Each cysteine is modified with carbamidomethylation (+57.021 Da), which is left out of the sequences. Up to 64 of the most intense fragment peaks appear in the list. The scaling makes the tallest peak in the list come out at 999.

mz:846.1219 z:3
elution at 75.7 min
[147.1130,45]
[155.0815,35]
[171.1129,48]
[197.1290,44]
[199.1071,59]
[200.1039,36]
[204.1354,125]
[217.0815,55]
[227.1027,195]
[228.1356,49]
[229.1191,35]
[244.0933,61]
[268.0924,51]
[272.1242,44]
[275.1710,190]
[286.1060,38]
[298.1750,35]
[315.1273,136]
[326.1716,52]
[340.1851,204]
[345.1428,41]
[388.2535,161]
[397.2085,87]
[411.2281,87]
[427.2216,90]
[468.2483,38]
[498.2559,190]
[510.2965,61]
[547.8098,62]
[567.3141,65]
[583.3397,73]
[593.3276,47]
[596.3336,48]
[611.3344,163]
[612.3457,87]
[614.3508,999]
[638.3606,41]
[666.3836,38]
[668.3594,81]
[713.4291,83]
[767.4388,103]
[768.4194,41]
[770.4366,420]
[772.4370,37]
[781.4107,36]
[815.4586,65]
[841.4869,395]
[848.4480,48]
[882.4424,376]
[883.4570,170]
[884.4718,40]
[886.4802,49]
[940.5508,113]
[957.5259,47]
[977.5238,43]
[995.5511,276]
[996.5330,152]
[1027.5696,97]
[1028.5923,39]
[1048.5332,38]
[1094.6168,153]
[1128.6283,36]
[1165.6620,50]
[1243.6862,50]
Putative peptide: TPVEAIGVDLVAGADTSVAGVPELAGK
Est. probability: 0.99
Not ruled out: -
Modified residues: none
Molecular formula: C111H186N28O39
Calculated monoisotopic mass: 2535.3432 Da
Precursor error: +0.3 ppm
Intensity explained: 79%
Cleavages seen: 22 of 26
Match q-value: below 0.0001
Protein match: 5-methyltetrahydropteroyltriglutamate--homocysteine methyltransferase (metE, P9WK07)
Location: 261-287
Species: Mycobacterium tuberculosis
Observed mass: 2535.344 Da
Fragment ions: 147.1130 (y1); 204.1354 (y2); 275.1710 (y3); 388.2535 (y4); 614.3508 (y6); 713.4291 (y7); 770.4366 (y8); 841.4869 (y9); 940.5508 (y10); 1027.5696 (y11); 1128.6283 (y12); 199.1071 (b2); 298.1750 (b3); 427.2216 (b4); 498.2559 (b5); 611.3344 (b6); 668.3594 (b7); 767.4388 (b8); 882.4424 (b9); 995.5511 (b10); 1094.6168 (b11); 1165.6620 (b12); 596.3336 (y6-18); 593.3276 (b6-18); 977.5238 (b10-18); 171.1129 (a2); 197.1290 (int(PV)); 200.1039 (int(AGA)); 217.0815 (int(DT)); 227.1027 (int(PE)); 228.1356 (int(VAG)); 229.1191 (int(VE)); 244.0933 (int(GAD)); 272.1242 (int(GVD)); 326.1716 (int(PVE)); 340.1851 (int(PEL)); 345.1428 (int(GADT)); 397.2085 (int(PVEA)); 468.2483 (int(PELAG)); 510.2965 (int(PVEAI)); 567.3141 (int(PVEAIG))

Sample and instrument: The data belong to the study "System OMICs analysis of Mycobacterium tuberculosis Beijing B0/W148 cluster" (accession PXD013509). Sample species: Mycobacterium tuberculosis. Sample details: material: cells; medium: Middlebrook 7H9 with OADC; extract: whole-cell lysate, in-gel trypsin digest. The peptides come from proteins digested with trypsin. Spectrometer: Q Exactive.